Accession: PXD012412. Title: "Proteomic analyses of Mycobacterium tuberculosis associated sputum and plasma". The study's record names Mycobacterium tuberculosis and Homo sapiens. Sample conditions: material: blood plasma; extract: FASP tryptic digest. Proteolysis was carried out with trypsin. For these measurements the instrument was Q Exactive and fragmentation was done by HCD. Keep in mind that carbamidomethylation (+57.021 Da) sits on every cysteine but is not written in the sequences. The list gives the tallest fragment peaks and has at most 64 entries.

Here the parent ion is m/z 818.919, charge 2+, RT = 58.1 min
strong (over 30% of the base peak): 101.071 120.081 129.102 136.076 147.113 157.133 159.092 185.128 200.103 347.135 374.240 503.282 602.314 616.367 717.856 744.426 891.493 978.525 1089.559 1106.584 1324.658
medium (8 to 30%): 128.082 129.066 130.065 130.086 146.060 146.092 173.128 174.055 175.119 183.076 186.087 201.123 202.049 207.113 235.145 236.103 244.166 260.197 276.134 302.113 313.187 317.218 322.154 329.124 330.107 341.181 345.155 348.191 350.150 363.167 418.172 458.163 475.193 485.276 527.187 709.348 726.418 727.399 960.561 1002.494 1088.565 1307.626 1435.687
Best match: IAQW[+31.9898]QSFQLEGGLK (0.90)
Mods: dioxidation on W4
Theoretical neutral mass: 1635.8257 Da
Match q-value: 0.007
Taxon: Homo sapiens
Neutral mass: 1635.823 Da
Residues whose order the peaks leave open: I1-A2
Peaks accounted for: imm. Q = 101.071 | imm. F = 120.081 | y1-H2O = 129.102 | y1-NH3 = 130.086 | y1 = 147.113 | a2 = 157.133 | imm. W = 159.092 | b2 = 185.128 | AQ internal = 200.103 | y2 = 260.197 | FQ internal = 276.134 | b3 = 313.187 | y3 = 317.218 | QSF-H2O internal = 345.155 | QW[+31.9898] internal = 347.135 | QSF internal = 363.167 | y4 = 374.240 | AQW[+31.9898] internal = 418.172 | QW[+31.9898]Q internal = 475.193 | y5-H2O = 485.276 | y5 = 503.282 | y6 = 616.367 | y12-H2O^2+ = 717.856 | y7-H2O = 726.418 | y7-NH3 = 727.399 | y7 = 744.426 | y8 = 891.493 | y9 = 978.525 | y10-H2O = 1088.565 | y10-NH3 = 1089.559 | y10 = 1106.584 | y11-NH3 = 1307.626 | y11 = 1324.658 | y12-NH3 = 1435.687